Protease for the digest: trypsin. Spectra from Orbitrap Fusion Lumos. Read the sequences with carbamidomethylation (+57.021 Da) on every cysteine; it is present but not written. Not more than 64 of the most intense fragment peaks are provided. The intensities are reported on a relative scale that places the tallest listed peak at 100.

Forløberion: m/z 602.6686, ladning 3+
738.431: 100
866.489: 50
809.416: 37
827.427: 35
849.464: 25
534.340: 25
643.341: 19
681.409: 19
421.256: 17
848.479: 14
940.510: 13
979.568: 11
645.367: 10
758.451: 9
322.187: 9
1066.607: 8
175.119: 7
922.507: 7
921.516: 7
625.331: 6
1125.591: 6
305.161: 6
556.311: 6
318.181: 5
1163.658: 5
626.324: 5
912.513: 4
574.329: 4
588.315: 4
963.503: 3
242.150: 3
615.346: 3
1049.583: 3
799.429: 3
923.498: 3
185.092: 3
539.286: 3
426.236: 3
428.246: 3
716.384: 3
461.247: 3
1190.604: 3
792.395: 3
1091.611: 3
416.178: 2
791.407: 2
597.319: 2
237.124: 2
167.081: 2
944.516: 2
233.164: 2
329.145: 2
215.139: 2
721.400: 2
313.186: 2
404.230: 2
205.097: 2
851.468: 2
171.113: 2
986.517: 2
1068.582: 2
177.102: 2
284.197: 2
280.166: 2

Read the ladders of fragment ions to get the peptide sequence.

The neutral mass of the precursor (m/z 602.6686, 3+) is 1804.984 Da.

We read the y series from the C-terminus, starting from water plus a proton (19.018):
y1 175.119: +156.101 = R
y2 322.187: +147.068 = F
y3 421.256: +99.069 = V
y4 534.340: +113.084 = L/I
y5 681.409: +147.069 = F
y6 738.431: +57.022 = G
y7 866.489: +128.058 = Q
y8 979.568: +113.079 = L/I
y9 1066.607: +87.039 = S
y10 1163.658: +97.051 = P
Last y ion to MH+: 642.33 = an open gap

The b series is read from the N-terminus and starts from a proton (1.007):
b(n) 556.311: +555.304 = an open gap
b(n) 643.341: +87.030 = S
b(n) 827.427: +184.086 = maybe P + S; order not shown
b(n) 940.510: +113.083 = L/I
b(n) 1125.591: +185.081 = maybe A + N, or G + Q; order not shown

Combined: {555.304}SPSLQGFLVFR. These steps give only the mass of each gap. L = Leu or Ile.

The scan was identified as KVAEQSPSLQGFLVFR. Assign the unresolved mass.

KVAEQ accounts for the 555.304 gap (calc. 555.302).
Peptide mass: 1804.984 Da (calculated).

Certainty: 99%
Fragment annotation:
175.12 y1
322.19 y2
421.26 y3
534.34 y4
681.41 y5
738.43 y6
866.49 y7
979.57 y8
1066.61 y9
1163.66 y10
556.31 b5
643.34 b6
827.43 b8
940.51 b9
1125.59 b11
305.16 y2-NH3
404.23 y3-NH3
721.40 y6-NH3
849.46 y7-NH3
1049.58 y9-NH3
539.29 b5-NH3
625.33 b6-H2O
809.42 b8-H2O
922.51 b9-H2O
615.35 a6
799.43 a8
912.51 a9
167.08 int SP-H2O
171.11 int VA
177.10 int GF-CO
185.09 int SP
205.10 int GF
242.15 int LQ
318.18 int GFL
329.15 int AEQ
416.18 int AEQS
426.24 int PSLQ